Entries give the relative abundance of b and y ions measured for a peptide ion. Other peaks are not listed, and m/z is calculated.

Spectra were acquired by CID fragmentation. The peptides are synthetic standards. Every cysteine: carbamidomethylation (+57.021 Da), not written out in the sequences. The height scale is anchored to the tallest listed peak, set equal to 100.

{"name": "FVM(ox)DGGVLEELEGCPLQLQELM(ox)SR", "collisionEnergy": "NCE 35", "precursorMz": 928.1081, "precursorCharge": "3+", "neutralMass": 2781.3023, "peaks": [[892.456, 100, "y7"], [615.829, 99, "y10^2+"], [779.372, 94, "y6"], [1230.651, 86, "y10"], [724.355, 56, "y12^2+"], [1335.614, 52, "b12"], [1031.003, 49, "y17^2+"], [1206.571, 48, "b11"], [1552.666, 48, "b14"], [835.402, 46, "b8"], [651.313, 44, "y5"], [722.318, 42, "b7"], [964.444, 38, "b9"], [909.940, 37, "y15^2+"], [1020.514, 35, "y8"], [788.877, 34, "y13^2+"], [1093.487, 34, "b10"], [845.419, 30, "y14^2+"], [522.270, 23, "y4"], [409.186, 20, "y3"], [695.844, 20, "y11^2+"], [974.461, 20, "y16^2+"], [1392.635, 15, "b13"], [1447.703, 15, "y12"], [1195.072, 13, "y21^2+"], [1268.590, 13, "y22^2+"], [1318.124, 11, "y23^2+"], [1137.559, 10, "y20^2+"], [1080.537, 8, "y18^2+"], [1133.598, 8, "y9"], [509.206, 6, "b4"], [510.761, 6, "y8^2+"], [567.303, 6, "y9^2+"], [623.249, 6, "b6"], [1390.682, 6, "y11"], [1762.803, 6, "b16"], [394.180, 4, "b3"], [446.731, 4, "y7^2+"], [1576.746, 4, "y13"], [1890.861, 4, "b17"], [262.151, 3, "y2"], [326.160, 3, "y5^2+"], [390.189, 3, "y6^2+"], [566.228, 3, "b5"]]}

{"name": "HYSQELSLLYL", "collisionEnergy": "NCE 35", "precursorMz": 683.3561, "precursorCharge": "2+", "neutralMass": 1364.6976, "peaks": [[617.809, 100, "b10^2+"], [1071.547, 40, "b9"], [536.277, 36, "b9^2+"], [295.165, 23, "y2"], [958.463, 12, "b8"], [608.365, 9, "y5"], [479.735, 8, "b8^2+"], [758.347, 6, "b6"], [845.379, 5, "b7"], [408.249, 3, "y3"], [521.333, 3, "y4"], [645.263, 2, "b5"]]}

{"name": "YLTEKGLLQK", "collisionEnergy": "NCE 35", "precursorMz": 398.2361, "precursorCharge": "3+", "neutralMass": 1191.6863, "peaks": [[458.777, 100, "y8^2+"], [515.319, 14, "y9^2+"], [277.155, 11, "b2"], [388.255, 6, "y3"], [459.768, 3, "b8^2+"], [343.732, 2, "y6^2+"], [558.361, 2, "y5"], [378.202, 1, "b3"], [408.253, 1, "y7^2+"]]}

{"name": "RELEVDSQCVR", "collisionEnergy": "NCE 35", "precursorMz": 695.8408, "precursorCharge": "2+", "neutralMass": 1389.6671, "peaks": [[649.309, 100, "y5"], [742.373, 89, "b6"], [528.278, 13, "b4"], [863.404, 12, "y7"], [1234.573, 8, "y10"], [957.464, 7, "b8"], [1105.531, 7, "y9"], [1216.563, 7, "b10"], [627.346, 6, "b5"], [764.336, 5, "y6"], [1117.494, 5, "b9"], [399.235, 3, "b3"], [829.405, 3, "b7"], [992.447, 3, "y8"], [286.151, 2, "b2"], [559.251, 2, "b9^2+"], [562.277, 2, "y4"], [371.690, 1, "b6^2+"], [434.218, 1, "y3"], [479.235, 1, "b8^2+"]]}

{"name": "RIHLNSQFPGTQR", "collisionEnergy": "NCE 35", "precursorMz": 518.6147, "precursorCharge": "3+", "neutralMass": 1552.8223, "peaks": [[558.299, 100, "y5"], [498.772, 66, "b8^2+"], [425.238, 55, "b7^2+"], [279.653, 35, "y5^2+"], [705.368, 23, "y6"], [317.693, 12, "b5^2+"], [461.247, 12, "y4"], [260.671, 11, "b4^2+"], [996.537, 11, "b8"], [353.188, 9, "y6^2+"], [407.251, 9, "b3"], [849.469, 7, "b7"], [417.217, 6, "y7^2+"], [361.209, 5, "b6^2+"], [270.192, 4, "b2"], [634.378, 4, "b5"], [547.299, 3, "b9^2+"], [721.410, 3, "b6"], [833.426, 3, "y7"], [920.458, 3, "y8"], [404.225, 2, "y3"], [574.296, 2, "y10^2+"], [175.119, 1, "y1"], [303.178, 1, "y2"], [575.809, 1, "b10^2+"], [642.826, 1, "y11^2+"], [690.363, 1, "b12^2+"]]}

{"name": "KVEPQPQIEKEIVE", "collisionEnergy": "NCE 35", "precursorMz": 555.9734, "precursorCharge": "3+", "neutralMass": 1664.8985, "peaks": [[759.930, 100, "b13^2+"], [710.396, 85, "b12^2+"], [542.798, 57, "y9^2+"], [582.325, 50, "b5"], [460.764, 41, "b8^2+"], [746.393, 24, "y6"], [655.354, 17, "y11^2+"], [859.477, 17, "y7"], [404.222, 15, "b7^2+"], [653.854, 15, "b11^2+"], [247.129, 11, "y2"], [357.213, 11, "b3"], [430.242, 7, "y7^2+"], [807.436, 7, "b7"], [525.285, 4, "b9^2+"], [617.350, 4, "y5"], [920.520, 4, "b8"]]}